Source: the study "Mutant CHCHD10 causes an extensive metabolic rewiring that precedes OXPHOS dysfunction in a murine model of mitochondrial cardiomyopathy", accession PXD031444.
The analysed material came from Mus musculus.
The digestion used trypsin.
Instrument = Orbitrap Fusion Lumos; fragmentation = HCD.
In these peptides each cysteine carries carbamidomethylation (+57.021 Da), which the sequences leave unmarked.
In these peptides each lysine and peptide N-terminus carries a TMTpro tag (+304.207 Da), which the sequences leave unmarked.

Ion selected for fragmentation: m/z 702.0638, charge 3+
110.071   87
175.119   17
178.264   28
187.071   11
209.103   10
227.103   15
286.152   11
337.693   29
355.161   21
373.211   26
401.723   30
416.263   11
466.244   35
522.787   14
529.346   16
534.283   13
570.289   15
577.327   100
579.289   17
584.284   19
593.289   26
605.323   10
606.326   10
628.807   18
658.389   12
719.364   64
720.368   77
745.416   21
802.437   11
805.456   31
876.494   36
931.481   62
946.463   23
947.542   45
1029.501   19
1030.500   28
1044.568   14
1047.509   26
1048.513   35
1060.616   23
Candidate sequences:
#1 GSQPAGELLAAFELIQR (99%)
Molecular formula: C88[13C]7H155N23[15N]2O28
Theoretical neutral mass: 2103.1649 Da
Matched intensity: 35%
Bonds covered: 11 of 16
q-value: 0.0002
Source protein: Dysferlin (Dysf, Q9ESD7)
Observed mass: 2103.170 Da
Identified fragments:
110.071   87 <?>
175.119   17 <y1>
178.264   28 <?>
187.071   11 <?>
209.103   10 <?>
227.103   15 <?>
286.152   11 <y2-NH3>
337.693   29 <?>
355.161   21 <int(PAGE)>
373.211   26 <?>
401.723   30 <?>
416.263   11 <y3>
466.244   35 <?>
522.787   14 <?>
529.346   16 <y4>
534.283   13 <?>
570.289   15 <?>
577.327   100 <b3>
579.289   17 <?>
584.284   19 <?>
593.289   26 <?>
605.323   10 <?>
606.326   10 <?>
628.807   18 <?>
658.389   12 <y5>
719.364   64 <?>
720.368   77 <?>
745.416   21 <b5>
802.437   11 <b6>
805.456   31 <y6>
876.494   36 <y7>
931.481   62 <b7>
946.463   23 <?>
947.542   45 <?>
1029.501   19 <?>
1030.500   28 <?>
1044.568   14 <b8>
1047.509   26 <?>
1048.513   35 <?>
1060.616   23 <y9>